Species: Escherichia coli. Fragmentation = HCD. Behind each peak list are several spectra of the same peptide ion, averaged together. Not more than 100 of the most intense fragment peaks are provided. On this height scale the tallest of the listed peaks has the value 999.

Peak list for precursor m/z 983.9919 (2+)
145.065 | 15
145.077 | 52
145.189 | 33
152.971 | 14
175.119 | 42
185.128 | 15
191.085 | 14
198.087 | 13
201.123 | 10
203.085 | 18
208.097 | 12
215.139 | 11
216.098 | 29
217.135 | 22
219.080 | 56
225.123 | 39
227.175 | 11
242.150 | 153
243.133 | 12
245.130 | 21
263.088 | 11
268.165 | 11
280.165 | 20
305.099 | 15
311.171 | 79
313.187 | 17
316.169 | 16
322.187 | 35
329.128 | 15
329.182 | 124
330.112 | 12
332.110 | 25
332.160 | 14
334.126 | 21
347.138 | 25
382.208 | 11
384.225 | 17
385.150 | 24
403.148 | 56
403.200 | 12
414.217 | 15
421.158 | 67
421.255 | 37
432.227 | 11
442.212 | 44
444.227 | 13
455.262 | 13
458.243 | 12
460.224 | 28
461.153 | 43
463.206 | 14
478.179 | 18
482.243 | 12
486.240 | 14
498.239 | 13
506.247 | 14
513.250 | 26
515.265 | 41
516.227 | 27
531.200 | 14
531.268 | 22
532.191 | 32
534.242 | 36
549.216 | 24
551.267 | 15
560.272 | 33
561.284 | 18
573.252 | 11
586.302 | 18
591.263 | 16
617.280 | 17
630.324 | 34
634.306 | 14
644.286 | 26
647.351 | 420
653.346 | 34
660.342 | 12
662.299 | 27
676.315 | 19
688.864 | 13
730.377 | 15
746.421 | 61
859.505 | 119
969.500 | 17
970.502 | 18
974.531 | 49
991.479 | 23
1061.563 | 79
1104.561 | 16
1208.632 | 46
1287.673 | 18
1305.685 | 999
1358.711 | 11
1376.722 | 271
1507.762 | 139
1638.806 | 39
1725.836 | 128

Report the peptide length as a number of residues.
It has 17 residues.

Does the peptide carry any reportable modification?
Nope.

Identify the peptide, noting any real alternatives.
LQSMMAPFSDLVPEVFR (prob. 99%)

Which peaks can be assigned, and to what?
1305.685 = y(11); 647.351 = y(5); 1376.722 = y(12); 242.150 = b(2); 1507.762 = y(13); 1725.836 = y(15); 329.182 = b(3); 859.505 = y(7); 311.171 = b(3)-H2O; 1061.563 = y(9); 421.158 = SMMA internal; 746.421 = y(6); 219.080 = SM internal; 974.531 = y(8); 1208.632 = y(10); 442.212 = b(4)-H2O; 175.119 = y(1); 225.123 = b(2)-NH3; 1638.806 = y(14); 421.255 = y(3); 322.187 = y(2); 653.346 = y(11)++; 630.324 = y(5)-NH3; 560.272 = PFSDL internal; 216.098 = QS internal; 460.224 = b(4); 662.299 = b(6); 644.286 = b(6)-H2O; 347.138 = QSM internal; 217.135 = PF-CO internal; 334.126 = MMA internal; 245.130 = PF internal; 203.085 = MA internal; 478.179 = QSMM internal; 1287.673 = y(11)-H2O; 561.284 = PFSDL internal isotope; 591.263 = b(5); 316.169 = APF internal; 329.128 = QSM-H2O internal; 191.085 = SM-CO internal; 634.306 = a(6); 332.160 = PFS internal; 198.087 = QS-H2O internal; 688.864 = y(12)++; 403.200 = APFS internal; 263.088 = MM internal; 1358.711 = y(12)-H2O; 573.252 = b(5)-H2O; 432.227 = a(4)

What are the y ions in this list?
y1, y2, y3, y5, y6, y7, y8, y9, y10, y11, y12, y13, y14 and y15.

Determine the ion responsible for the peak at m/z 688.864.
m/z 688.864 is y(12)++: the last 12 residues (APFSDLVPEVFR), charge 2+.

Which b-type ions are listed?
b2, b3, b4, b5 and b6.